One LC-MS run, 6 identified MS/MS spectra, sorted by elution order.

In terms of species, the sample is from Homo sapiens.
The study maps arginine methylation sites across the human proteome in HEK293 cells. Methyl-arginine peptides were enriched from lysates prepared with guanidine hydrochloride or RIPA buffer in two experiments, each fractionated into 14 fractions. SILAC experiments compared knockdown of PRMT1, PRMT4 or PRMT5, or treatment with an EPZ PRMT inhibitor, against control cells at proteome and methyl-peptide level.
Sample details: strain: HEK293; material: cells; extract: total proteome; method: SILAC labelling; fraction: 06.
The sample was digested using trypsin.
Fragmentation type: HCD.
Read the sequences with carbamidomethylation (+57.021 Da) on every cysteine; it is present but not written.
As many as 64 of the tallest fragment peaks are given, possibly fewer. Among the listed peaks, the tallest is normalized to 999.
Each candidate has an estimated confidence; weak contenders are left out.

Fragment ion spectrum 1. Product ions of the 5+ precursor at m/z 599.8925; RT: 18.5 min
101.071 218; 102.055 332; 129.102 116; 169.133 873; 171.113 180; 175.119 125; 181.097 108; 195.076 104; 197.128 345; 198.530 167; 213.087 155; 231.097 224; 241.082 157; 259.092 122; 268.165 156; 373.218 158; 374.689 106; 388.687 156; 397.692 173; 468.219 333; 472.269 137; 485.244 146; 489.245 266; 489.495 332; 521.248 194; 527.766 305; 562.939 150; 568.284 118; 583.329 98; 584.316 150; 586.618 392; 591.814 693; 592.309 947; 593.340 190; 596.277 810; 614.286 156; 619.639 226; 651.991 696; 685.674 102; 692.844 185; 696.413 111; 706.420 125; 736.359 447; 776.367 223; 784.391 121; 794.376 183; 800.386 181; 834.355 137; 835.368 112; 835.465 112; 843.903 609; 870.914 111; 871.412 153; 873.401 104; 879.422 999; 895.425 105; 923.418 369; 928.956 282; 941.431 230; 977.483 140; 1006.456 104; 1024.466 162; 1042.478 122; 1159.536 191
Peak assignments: y_1 +R = 175.119, y_3 +TP = 373.218, y_9(2+) = 527.766, y_10(2+) +K = 591.814, y_12(2+) +SD = 692.844, y_13(2+) +S = 736.359, y_14(2+) +Q = 800.386, y_15(2+) +S = 843.903, y_15(3+) = 562.939, y_16(2+) +A = 879.422, y_16(3+) = 586.618, y_17(2+) +V = 928.956, y_17(3+) = 619.639, y_18(2+) +P = 977.483, y_18(3+) = 651.991, y_19(3+) +T = 685.674, b_2 +EE = 259.092, b_5 +ARQ = 614.286, b_8 +PTE = 941.431, b_9 +T = 1042.478, y_16-17(2+) = 870.914, b_2-18 = 241.082, b_4-18 = 468.219, b_5-18 = 596.277, b_7-18 = 794.376, b_7-18(2+) = 397.692, b_8-18 = 923.418, b_9-18 = 1024.466, a_1 = 102.055, a_2 = 231.097, internal PV-28 = 169.133, internal VA = 171.113, internal PV = 197.128, internal DP = 213.087, internal PVA = 268.165, internal EARQ = 485.244, Imm-Q = 101.071, y_16-17(2+) isotope = 871.412
Suggested sequence: EEARQPTETPVASQSSDKPSRDPETPR
Estimated confidence: very strong, 99%
Alternatives: none in contention
Mods: none
Calculated mass: 2994.4279 Da
Precursor error: -0.6 ppm
Share of listed intensity explained: 71%

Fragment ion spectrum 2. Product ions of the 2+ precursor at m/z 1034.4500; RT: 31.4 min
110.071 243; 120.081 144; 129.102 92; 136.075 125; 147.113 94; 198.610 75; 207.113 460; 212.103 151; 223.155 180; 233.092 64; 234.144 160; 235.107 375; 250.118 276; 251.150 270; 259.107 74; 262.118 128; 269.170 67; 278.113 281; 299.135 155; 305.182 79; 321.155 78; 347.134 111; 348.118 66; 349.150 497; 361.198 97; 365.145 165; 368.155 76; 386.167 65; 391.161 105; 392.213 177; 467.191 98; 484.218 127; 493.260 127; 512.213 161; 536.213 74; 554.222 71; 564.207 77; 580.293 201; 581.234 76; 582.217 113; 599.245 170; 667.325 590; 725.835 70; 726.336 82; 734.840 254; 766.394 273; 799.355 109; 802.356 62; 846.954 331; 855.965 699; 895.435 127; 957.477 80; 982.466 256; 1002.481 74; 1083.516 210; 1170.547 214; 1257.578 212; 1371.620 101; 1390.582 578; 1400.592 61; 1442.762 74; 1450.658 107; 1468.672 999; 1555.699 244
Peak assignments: y_1 +K = 147.113, y_2 +S = 234.144, y_3 +A = 305.182, y_4 +S = 392.213, y_5 +T = 493.260, y_6 +S = 580.293, y_7 +S = 667.325, y_8 +V = 766.394, y_9 +E = 895.435, y_10 +S = 982.466, y_11 +T = 1083.516, y_12 +S = 1170.547, y_13 +S = 1257.578, y_14 +N = 1371.620, y_15 +P = 1468.672, y_15(2+) = 734.840, y_16 +S = 1555.699, b_2 +SF = 235.107, b_3 +N = 349.150, b_4 +Y = 512.213, b_5 +S = 599.245, b_13 = 1400.592, y_1-18 = 129.102, y_15-18 = 1450.658, y_15-18(2+) = 725.835, b_5-18 = 581.234, b_5-17 = 582.217, a_2 = 207.113, a_3 = 321.155, a_4 = 484.218, internal PN = 212.103, internal NY-28 = 250.118, internal FN = 262.118, internal NY = 278.113, internal SPN = 299.135, internal NYS-18 = 347.134, internal NYS = 365.145, internal SPNS = 386.167, Imm-F = 120.081, Imm-Y = 136.075, y_15-18(2+) isotope = 726.336
Suggested sequence: SFNYSPNSSTSEVSSTSASK via the M+1 peak
Estimated confidence: strong, 90%
Alternatives: none in contention
Mods: none
Calculated mass: 2065.9076 Da
Share of listed intensity explained: 70%

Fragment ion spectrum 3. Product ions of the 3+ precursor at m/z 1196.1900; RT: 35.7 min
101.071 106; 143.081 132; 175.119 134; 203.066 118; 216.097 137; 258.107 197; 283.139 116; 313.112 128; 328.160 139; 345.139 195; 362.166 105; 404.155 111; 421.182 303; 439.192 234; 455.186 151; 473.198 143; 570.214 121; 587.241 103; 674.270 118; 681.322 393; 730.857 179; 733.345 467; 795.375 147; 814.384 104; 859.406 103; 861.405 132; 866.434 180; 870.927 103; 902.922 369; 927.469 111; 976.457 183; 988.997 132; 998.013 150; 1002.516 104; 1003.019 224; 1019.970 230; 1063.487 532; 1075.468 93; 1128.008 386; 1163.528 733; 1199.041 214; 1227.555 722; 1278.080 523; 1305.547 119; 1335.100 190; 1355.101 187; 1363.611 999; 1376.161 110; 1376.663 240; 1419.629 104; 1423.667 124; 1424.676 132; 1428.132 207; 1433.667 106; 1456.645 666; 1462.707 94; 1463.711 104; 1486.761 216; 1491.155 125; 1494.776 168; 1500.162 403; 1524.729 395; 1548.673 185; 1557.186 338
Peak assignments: y_1 +R = 175.119, y_7 = 733.345, y_8 +Q = 861.405, y_12(2+) = 681.322, y_13(2+) +V = 730.857, y_14(2+) +E = 795.375, y_15(2+) +Q = 859.406, y_16(2+) +S = 902.922, y_17(2+) +F = 976.457, y_18(2+) +S = 1019.970, y_19(2+) +S = 1063.487, y_20(2+) +E = 1128.008, y_21(2+) +A = 1163.528, y_22(2+) +A = 1199.041, y_23(2+) +G = 1227.555, y_24(2+) +T = 1278.080, y_25(2+) +N = 1335.100, y_26(2+) +G = 1363.611, y_27(2+) +E = 1428.132, y_28(2+) +G = 1456.645, y_29(2+) +S = 1500.162, y_30(2+) +N = 1557.186, b_2 +AA = 143.081, b_3 +D = 258.107, b_4 +S = 345.139, b_5 +Q = 473.198, b_6 +N = 587.241, b_7 +S = 674.270, y_26-17(2+) = 1355.101, y_27-17(2+) = 1419.629, y_29-18(2+) = 1491.155, y_30-17(2+) = 1548.673, b_5-18 = 455.186, b_6-17 = 570.214, internal DS = 203.066, internal SQ = 216.097, Imm-Q = 101.071
Suggested sequence: AADSQNSGEGNTGAAESSFSQEVSREQQPSSASER via the M+1 peak
Estimated confidence: strong, 90%
Alternatives: none in contention
Mods: none
Calculated mass: 3584.5483 Da
Share of listed intensity explained: 71%

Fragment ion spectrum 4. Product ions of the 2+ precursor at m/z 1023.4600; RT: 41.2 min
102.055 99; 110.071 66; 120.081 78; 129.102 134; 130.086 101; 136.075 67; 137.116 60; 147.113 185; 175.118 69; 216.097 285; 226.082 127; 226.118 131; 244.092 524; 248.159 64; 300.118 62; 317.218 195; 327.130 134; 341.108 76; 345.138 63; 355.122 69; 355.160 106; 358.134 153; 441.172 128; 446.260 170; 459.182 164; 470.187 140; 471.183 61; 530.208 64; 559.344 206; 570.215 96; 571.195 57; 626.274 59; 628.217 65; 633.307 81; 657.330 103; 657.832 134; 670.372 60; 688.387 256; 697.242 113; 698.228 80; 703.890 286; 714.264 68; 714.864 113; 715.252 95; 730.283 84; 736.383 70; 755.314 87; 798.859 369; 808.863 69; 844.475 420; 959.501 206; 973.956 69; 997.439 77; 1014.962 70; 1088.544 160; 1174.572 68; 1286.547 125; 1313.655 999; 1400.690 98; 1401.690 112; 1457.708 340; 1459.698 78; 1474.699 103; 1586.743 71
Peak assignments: y_1 +K = 147.113, y_3 +GL = 317.218, y_4 +E = 446.260, y_5 +L = 559.344, y_6 +E = 688.387, y_8 +GV = 844.475, y_9 +D = 959.501, y_10 +E = 1088.544, y_12 +PQ = 1313.655, y_12(2+) = 657.330, y_13 +S = 1400.690, y_14 +G = 1457.708, y_15 +E = 1586.743, b_2 +NE = 244.092, b_3 +N = 358.134, b_4 +T = 459.182, y_1-18 = 129.102, y_1-17 = 130.086, y_6-18 = 670.372, b_2-18 = 226.082, b_3-17 = 341.108, b_4-18 = 441.172, b_5-18 = 570.215, b_5-17 = 571.195, b_6-17 = 628.217, b_7-18 = 714.264, b_7-17 = 715.252, a_2 = 216.097, internal PQ = 226.118, internal ENT-18 = 327.130, internal ENT = 345.138, internal PQE = 355.160, internal PQED = 470.187, internal PQEDGV = 626.274, Imm-E = 102.055, y_12(2+) isotope = 657.832, y_13 isotope = 1401.690
Suggested sequence: NENTEGSPQEDGVELEGLK via the M+1 peak
Estimated confidence: strong, 90%
Alternatives: none in contention
Mods: none
Calculated mass: 2043.9233 Da
Share of listed intensity explained: 71%

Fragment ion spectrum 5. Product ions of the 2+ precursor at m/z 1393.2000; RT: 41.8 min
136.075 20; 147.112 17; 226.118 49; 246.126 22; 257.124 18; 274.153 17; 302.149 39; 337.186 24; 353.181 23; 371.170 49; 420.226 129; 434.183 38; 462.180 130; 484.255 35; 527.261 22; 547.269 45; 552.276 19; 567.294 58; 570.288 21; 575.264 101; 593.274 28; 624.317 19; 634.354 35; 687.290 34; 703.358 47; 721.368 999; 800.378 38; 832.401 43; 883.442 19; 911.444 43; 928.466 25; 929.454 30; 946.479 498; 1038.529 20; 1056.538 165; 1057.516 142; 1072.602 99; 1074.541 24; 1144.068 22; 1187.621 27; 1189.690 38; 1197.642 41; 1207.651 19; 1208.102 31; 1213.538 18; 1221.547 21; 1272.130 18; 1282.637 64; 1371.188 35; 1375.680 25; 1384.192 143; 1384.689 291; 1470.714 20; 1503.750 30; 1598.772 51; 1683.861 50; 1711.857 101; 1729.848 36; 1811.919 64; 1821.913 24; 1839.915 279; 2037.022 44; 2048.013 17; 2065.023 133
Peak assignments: y_1 +K = 147.112, y_3 +CI = 420.226, y_4 +F = 567.294, y_5 +G = 624.317, y_6 +P = 721.368, y_8 +PQ = 946.479, y_9 +Q = 1074.541, y_10 +I = 1187.621, y_13 +STQ = 1503.750, y_15 +PE = 1729.848, y_20(2+) = 1144.068, y_21(2+) +Q = 1208.102, y_22(2+) +Q = 1272.130, b_5 = 570.288, b_9 = 1056.538, b_11 +PE = 1282.637, b_13 +ST = 1470.714, b_14 +Q = 1598.772, b_15 +I = 1711.857, b_16 +Q = 1839.915, b_18 +PQ = 2065.023, y_7-17 = 832.401, y_8-17 = 929.454, y_9-17 = 1057.516, b_3-18 = 353.181, b_5-18 = 552.276, b_9-18 = 1038.529, b_16-18 = 1821.913, b_18-17 = 2048.013, a_15 = 1683.861, a_16 = 1811.919, a_18 = 2037.022, parent-18(2+) = 1384.192, parent-17(2+) = 1384.689, internal QP = 226.118, internal QQ = 257.124, internal PGF = 302.149, internal PGFC = 462.180, internal PQPGF = 527.261, internal PGFCI = 575.264, internal PQPGFC = 687.290
Suggested sequence: ELQQAQTTRPESTQIQPQPGFCIK
Estimated confidence: very strong, 99%
Alternatives: none in contention
Mods: only the fixed ones
Calculated mass: 2784.3865 Da
Precursor error: -0.4 ppm
Share of listed intensity explained: 84%

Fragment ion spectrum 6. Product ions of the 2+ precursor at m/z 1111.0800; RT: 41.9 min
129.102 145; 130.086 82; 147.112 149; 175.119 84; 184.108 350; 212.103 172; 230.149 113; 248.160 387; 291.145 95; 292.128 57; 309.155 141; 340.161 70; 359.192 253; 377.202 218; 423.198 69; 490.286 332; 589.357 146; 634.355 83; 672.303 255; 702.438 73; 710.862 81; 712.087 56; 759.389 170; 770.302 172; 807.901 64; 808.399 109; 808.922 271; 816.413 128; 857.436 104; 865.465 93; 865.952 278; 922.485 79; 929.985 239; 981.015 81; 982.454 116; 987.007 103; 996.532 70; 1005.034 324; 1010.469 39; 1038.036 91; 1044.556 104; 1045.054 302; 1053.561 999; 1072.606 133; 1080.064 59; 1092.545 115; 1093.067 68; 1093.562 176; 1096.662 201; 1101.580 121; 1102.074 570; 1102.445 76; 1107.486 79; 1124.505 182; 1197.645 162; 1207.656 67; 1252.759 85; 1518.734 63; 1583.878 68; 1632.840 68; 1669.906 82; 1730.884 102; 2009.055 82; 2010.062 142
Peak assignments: y_1 +K = 147.112, y_2 +T = 248.160, y_3 +E = 377.202, y_4 +I = 490.286, y_5 +V = 589.357, y_6 +L = 702.438, y_10 = 1096.662, y_11 +R = 1252.759, y_15 = 1669.906, y_18 +PNQ = 2009.055, y_18(2+) = 1005.034, y_19(2+) +P = 1053.561, b_2 +NP = 212.103, b_3 +P = 309.155, b_4 +N = 423.198, b_10 = 1124.505, b_14 = 1518.734, b_15(2+) +L = 816.413, b_16 +V = 1730.884, b_17(2+) +I = 922.485, b_18(2+) +E = 987.007, y_1-18 = 129.102, y_1-17 = 130.086, y_2-18 = 230.149, y_3-18 = 359.192, y_19-18(2+) = 1044.556, y_19-17(2+) = 1045.054, b_3-18 = 291.145, b_3-17 = 292.128, b_10-17 = 1107.486, b_15-17(2+) = 807.901, b_16-17(2+) = 857.436, a_2 = 184.108, parent-18(2+) = 1101.580, parent-17(2+) = 1102.074, internal PNQ = 340.161, b_15-17(2+) isotope = 808.399, y_18 isotope = 2010.062
Suggested sequence: NPPNQSSNERPPSLLVIETK via the M+1 peak
Estimated confidence: strong, 90%
Alternatives: none in contention
Mods: none
Calculated mass: 2219.1546 Da
Share of listed intensity explained: 68%